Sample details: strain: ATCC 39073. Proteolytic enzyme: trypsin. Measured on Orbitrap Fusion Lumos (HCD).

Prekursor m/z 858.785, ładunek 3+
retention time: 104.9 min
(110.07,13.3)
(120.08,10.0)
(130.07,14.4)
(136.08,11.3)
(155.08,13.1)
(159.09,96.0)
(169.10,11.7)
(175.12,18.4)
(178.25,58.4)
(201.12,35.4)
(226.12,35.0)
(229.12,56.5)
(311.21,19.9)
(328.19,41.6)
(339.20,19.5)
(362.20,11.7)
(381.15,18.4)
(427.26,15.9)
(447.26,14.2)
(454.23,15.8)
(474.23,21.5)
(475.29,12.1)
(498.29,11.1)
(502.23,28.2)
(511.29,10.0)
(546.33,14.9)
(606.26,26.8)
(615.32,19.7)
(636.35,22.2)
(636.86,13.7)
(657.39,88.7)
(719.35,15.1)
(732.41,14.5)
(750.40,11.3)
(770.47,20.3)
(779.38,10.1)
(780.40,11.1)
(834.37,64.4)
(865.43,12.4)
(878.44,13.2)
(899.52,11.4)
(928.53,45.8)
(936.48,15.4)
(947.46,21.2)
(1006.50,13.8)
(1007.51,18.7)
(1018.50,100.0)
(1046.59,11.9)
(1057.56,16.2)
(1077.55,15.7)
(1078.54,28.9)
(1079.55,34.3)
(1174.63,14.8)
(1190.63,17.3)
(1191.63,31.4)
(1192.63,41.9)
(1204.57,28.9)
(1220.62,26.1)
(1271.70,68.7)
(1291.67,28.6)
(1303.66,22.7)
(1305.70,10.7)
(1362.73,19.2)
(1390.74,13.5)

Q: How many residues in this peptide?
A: Length: 25 residues.

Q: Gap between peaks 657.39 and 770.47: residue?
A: Peak-to-peak difference 113.08; matches leucine or isoleucine (L/I), residue mass 113.08.

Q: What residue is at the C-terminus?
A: Lysine, i.e. K.

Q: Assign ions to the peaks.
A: 447.26 -> y4, 657.39 -> y6 +PL, 770.47 -> y7 +I, 899.52 -> y8 +E, 1046.59 -> y9 +F, 1174.63 -> y11 +GA, 1271.70 -> y12 +P, 636.35 -> y12(2+), 1190.63 -> y23(2+), 381.15 -> b4, 606.26 -> b7 +PGA, 719.35 -> b8 +I, 834.37 -> b9 +D, 947.46 -> b10 +I, 474.23 -> b10(2+), 1018.50 -> b11 +A, 1204.57 -> b12 +W, 1303.66 -> b13 +V, 155.08 -> internal-PG, 226.12 -> internal-PGA, 339.20 -> internal-PGAI, 502.23 -> internal-PGAFE, 511.29 -> internal-PLTAQ, 615.32 -> internal-PGAFEI, 110.07 -> H immonium, 120.08 -> F immonium, 159.09 -> W immonium

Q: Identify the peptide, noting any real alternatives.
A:
1. HGADPGAIDIAWVPGAFEIPLTAQK (99%)
Likely co-fragmented peptide: DLVVAYEPVWAIGTGK/2 at m/z 859.46, with 229.12 -> b2, 328.19 -> b3, 362.20 -> y4, 427.26 -> b4, 475.29 -> y5, 498.29 -> b5, 546.33 -> y6, 732.41 -> y7, 928.53 -> y9, 1220.62 -> y11, 1291.67 -> y12, 1390.74 -> y13